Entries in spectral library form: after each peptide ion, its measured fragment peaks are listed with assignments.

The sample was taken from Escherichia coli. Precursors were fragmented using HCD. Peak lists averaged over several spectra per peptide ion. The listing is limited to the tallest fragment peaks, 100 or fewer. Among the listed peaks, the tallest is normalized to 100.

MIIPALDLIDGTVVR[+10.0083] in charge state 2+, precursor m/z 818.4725
90.095 14
91.054 4
101.071 8
102.055 6
103.054 3
104.053 13 immonium M
110.071 12
115.086 4
120.080 25
120.095 3
127.086 3
129.066 4
129.102 15
130.065 3
136.075 18
137.103 3
137.116 12
141.065 3 int GT-H2O
141.102 31 int PA-CO
143.117 7
155.081 6
155.126 3
157.133 6
159.076 3 int GT
159.091 7
159.112 7
167.081 3
167.092 3
167.103 5
169.097 45 int PA
169.133 6
171.112 7
172.115 26
173.092 3
173.128 5 int TV-CO
175.118 6
183.112 5 int TV-H2O
183.149 7 int IP-CO
185.091 3
185.127 28 y1
185.164 5
186.123 3
187.070 3
187.107 8
187.143 5
197.128 7
199.107 3
199.180 6
201.086 3
201.123 11 int TV
211.143 7 int IP
212.102 3
213.086 5
213.159 3
214.118 3
214.154 4
215.138 6
216.097 3
217.081 3
217.136 100 a2
226.118 6
227.102 3
228.133 3
240.133 6 int GTV-H2O
242.149 5
243.133 3
244.092 4
245.076 3
245.131 39 b2
254.149 3
258.144 4 int GTV
266.171 5
284.123 4
284.195 4 y2
300.154 6 int ALD
302.133 4
325.186 3
326.170 4
351.202 3
355.160 4
357.176 3
369.175 3
397.207 29 int PALD
482.295 7
511.293 3
523.319 3 y5-H2O
528.275 6
540.331 5
541.331 78 y5
627.344 4
656.358 19 y6
740.426 4
769.442 19 y7
779.404 3
882.526 31 y8
997.552 22 y9
1110.636 15 y10
1181.673 11 y11
1260.704 2 y12-H2O
1278.725 34 y12
How sure: very high

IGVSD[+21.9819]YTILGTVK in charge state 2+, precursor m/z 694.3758
120.081 20
129.102 48 y1-H2O
130.086 35 y1-NH3
133.061 29
136.076 31 immonium Y
143.118 10 a2
147.113 45 y1
156.077 7
157.097 9
157.133 9
159.091 7
161.074 11
164.119 9
171.113 35 b2
173.129 10
175.119 30
183.055 7
183.149 52
185.128 7
187.107 9
197.129 14
201.124 12
207.112 8
209.141 28
211.144 32
213.160 9
215.139 8
228.135 11
229.118 10
229.154 7 y2-NH3
237.135 15
244.093 8
246.147 10
246.181 21 y2
251.150 9
255.145 8
270.182 9 b3
288.200 8
302.517 11
338.183 8
339.203 12 b4-H2O
426.230 12
430.170 7
474.273 11
476.266 15
477.240 10
482.309 100
494.220 8 b5
539.313 9
559.791 14 y10^2
609.327 21 y11^2
637.836 37 y12^2
640.307 22
660.350 9
675.362 10
685.370 14 precursor-H2O^2
721.295 17
743.335 9
746.398 17
753.424 15
754.393 7
764.409 15
788.420 9
824.428 8
830.459 23
834.373 24
856.447 7
857.499 8
863.471 11
886.481 47
894.530 9 y8
916.511 21
919.437 7
929.509 7
953.483 13
954.469 9
963.422 16
990.474 17
1031.543 22 y9
1032.532 11 y9+i
1041.522 13 b10
1042.511 8 b10+i
1098.543 10
1100.539 18 y10-H2O
1106.570 12
1114.581 25 a11
1118.574 87 y10
1124.560 14 b11-H2O
1130.571 7
1142.560 23 b11
1146.571 9
1149.606 13
1150.615 34
1177.603 16
1213.652 31 a12
1217.636 18 y11
1241.629 9 b12
1249.676 12
1256.648 9 y12-H2O
1274.658 54 y12
How sure: very high